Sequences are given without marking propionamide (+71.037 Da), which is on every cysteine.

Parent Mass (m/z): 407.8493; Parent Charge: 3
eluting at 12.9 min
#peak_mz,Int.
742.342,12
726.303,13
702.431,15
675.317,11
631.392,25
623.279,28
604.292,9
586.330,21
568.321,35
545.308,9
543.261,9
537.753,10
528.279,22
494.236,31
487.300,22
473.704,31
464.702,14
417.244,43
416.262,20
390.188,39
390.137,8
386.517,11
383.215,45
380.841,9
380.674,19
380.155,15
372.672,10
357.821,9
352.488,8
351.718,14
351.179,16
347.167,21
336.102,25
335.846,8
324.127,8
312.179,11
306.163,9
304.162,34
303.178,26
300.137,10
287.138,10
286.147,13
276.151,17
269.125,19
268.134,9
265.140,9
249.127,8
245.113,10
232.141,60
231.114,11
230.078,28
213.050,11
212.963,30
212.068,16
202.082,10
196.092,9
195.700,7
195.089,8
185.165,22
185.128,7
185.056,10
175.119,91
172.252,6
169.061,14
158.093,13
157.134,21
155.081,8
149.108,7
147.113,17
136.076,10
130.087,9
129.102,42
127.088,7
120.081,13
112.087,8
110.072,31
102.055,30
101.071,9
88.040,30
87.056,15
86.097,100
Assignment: M(ox)KADHEFDGR
Certainty: very strong, 99%
Chemical formula: C50H76N16O18S; Mass error: +1.3 ppm; Observed mass: 1220.526 Da; Stretches of unproven order: A3-D4
Assigned peaks:
88.040	imm D
102.055	imm E
110.072	imm H
112.087	imm R-17
120.081	imm F
158.093	y1-17
175.119	y1
232.141	y2
300.137	b5^2
347.167	y3
380.674	y6^2
386.517	p-64^3
464.702	y8-18^2
473.704	y8^2
494.236	y4
537.753	y9^2
623.279	y5

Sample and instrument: Sample origin: Bos taurus. Enzyme: trypsin. Tandem mass spectra were obtained on Q Exactive HF.